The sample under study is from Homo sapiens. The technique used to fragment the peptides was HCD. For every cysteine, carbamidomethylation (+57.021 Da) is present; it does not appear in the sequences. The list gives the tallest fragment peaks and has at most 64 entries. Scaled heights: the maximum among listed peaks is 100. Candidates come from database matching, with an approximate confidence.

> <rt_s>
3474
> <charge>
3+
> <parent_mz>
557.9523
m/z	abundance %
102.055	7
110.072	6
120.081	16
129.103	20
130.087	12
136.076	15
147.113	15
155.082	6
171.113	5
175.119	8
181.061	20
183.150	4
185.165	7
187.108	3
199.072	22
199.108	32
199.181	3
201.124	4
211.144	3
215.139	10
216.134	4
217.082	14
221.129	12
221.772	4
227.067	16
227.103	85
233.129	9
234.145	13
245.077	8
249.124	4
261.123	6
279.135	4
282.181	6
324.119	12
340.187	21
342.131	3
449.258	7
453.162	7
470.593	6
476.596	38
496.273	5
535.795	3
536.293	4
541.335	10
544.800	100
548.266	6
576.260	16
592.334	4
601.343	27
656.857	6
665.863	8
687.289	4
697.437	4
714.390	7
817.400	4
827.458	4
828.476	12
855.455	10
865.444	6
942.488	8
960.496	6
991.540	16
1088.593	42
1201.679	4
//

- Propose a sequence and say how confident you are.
  EDPELPYMRPPLSK (99%)

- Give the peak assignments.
  y1 147.113
y2 234.145
y5 541.335
y6 697.437
y7 828.476
y8 991.540
y8^2 496.273
y9 1088.593
y9^2 544.800
y10 1201.679
y10^2 601.343
y11^2 665.863
y12^2 714.390
y12^3 476.596
b2 245.077
b3 342.131
y1-H2O 129.103
y1-NH3 130.087
y2-H2O 216.134
y9-H2O^2 535.795
y10-H2O^2 592.334
y11-H2O^2 656.857
b2-H2O 227.067
b3-H2O 324.119
b4-H2O 453.162
a1 102.055
a2 217.082
internal LP-CO 183.150
internal PE-CO 199.108
internal LS 201.124
internal LP 211.144
internal PE 227.103
internal PY-CO 233.129
internal PY 261.123
internal PEL 340.187
internal PYMR 548.266
imm. Y 136.076
y9-H2O^2+i 536.293